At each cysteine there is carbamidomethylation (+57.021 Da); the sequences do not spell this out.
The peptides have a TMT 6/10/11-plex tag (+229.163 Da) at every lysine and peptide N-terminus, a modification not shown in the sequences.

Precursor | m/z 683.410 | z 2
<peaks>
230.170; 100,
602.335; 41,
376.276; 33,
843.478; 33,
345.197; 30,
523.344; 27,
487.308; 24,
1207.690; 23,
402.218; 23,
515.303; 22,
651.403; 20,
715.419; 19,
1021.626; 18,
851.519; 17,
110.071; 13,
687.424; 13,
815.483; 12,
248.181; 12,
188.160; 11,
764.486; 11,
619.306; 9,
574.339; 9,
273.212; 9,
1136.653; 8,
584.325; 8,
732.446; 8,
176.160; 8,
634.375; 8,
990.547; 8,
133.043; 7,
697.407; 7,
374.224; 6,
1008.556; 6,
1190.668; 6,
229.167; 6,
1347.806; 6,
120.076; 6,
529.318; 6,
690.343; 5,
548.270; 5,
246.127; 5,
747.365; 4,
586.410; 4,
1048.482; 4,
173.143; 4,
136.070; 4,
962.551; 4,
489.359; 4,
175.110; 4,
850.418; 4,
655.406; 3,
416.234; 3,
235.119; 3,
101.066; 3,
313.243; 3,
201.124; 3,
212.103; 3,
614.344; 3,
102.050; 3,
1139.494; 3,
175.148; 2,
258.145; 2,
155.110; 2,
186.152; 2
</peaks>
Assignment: DGLSLQFK [0.99]
Matched intensity: 69% | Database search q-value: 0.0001 | Organism: Homo sapiens | Precursor neutral mass: 1364.805 Da
Peak identities:
201.124,int. LS
230.170,cleaved tag
258.145,int. GLS
345.197,b1
374.224,a2
376.276,y1
402.218,b2
487.308,a3
515.303,b3
523.344,y2
574.339,a4
584.325,b4-H2O
602.335,b4
634.375,y3-NH3
651.403,y3
687.424,a5
697.407,b5-H2O
715.419,b5
764.486,y4
815.483,a6
843.478,b6
851.519,y5
962.551,a7
990.547,b7
1021.626,y7

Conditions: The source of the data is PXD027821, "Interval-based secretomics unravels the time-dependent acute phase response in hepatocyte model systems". Derived from Homo sapiens. Sample conditions: material: secretome (cell culture supernatant). The peptides result from digestion with trypsin. These spectra were measured on Q Exactive.